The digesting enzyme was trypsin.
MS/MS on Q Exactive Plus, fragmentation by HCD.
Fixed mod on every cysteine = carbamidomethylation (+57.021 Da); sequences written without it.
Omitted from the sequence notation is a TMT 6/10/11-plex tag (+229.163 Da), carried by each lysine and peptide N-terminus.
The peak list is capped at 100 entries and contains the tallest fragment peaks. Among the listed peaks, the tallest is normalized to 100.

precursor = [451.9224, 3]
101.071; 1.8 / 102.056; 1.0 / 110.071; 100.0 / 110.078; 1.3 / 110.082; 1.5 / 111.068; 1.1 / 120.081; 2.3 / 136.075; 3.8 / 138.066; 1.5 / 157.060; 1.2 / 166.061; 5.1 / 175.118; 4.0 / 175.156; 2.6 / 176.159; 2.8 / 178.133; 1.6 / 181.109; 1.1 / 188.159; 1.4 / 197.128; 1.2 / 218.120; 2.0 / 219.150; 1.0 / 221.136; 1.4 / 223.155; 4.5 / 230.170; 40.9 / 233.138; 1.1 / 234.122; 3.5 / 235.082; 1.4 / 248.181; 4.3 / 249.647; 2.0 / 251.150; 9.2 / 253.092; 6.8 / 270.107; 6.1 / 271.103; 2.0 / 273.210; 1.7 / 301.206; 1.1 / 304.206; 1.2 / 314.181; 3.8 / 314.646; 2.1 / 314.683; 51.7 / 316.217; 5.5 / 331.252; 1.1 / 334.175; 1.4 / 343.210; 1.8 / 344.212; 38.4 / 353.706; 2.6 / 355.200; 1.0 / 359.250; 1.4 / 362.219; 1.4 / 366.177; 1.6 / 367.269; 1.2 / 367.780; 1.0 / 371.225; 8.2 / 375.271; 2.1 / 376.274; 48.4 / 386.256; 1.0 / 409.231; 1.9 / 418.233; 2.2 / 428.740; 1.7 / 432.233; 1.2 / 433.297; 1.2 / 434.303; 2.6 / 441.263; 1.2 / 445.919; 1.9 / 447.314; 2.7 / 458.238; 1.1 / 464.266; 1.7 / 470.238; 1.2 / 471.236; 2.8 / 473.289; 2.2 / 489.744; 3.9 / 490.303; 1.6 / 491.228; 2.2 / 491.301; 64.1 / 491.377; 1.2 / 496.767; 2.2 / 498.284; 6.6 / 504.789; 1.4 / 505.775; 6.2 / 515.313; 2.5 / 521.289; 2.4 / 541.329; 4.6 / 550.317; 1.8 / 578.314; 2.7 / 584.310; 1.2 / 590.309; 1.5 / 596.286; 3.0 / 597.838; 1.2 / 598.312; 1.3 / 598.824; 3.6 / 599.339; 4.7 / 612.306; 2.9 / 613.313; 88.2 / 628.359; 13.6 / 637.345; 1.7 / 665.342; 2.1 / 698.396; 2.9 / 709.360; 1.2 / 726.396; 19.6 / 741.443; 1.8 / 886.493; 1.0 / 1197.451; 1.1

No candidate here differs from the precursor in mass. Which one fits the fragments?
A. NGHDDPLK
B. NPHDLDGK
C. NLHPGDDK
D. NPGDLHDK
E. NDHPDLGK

Answer: D

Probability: 99%
Annotated peaks:
* 110.071 = imm H
* 223.155 = internal LH-CO
* 230.170 = intact tag
* 251.150 = internal LH
* 253.092 = internal HD
* 270.107 = internal PGD
* 314.683 = y3++
* 316.217 = a1
* 344.212 = b1
* 359.250 = y1-NH3
* 362.219 = y4-H2O++
* 366.177 = internal DLH
* 371.225 = y4++
* 376.274 = y1
* 428.740 = y5++
* 432.233 = b6++
* 441.263 = b2
* 445.919 = parent-H2O+++
* 473.289 = y2-H2O
* 489.744 = b7++
* 491.301 = y2
* 496.767 = y7-H2O++
* 498.284 = b3
* 505.775 = y7++
* 596.286 = b4-NH3
* 613.313 = b4
* 628.359 = y3
* 698.396 = a5
* 726.396 = b5
* 741.443 = y4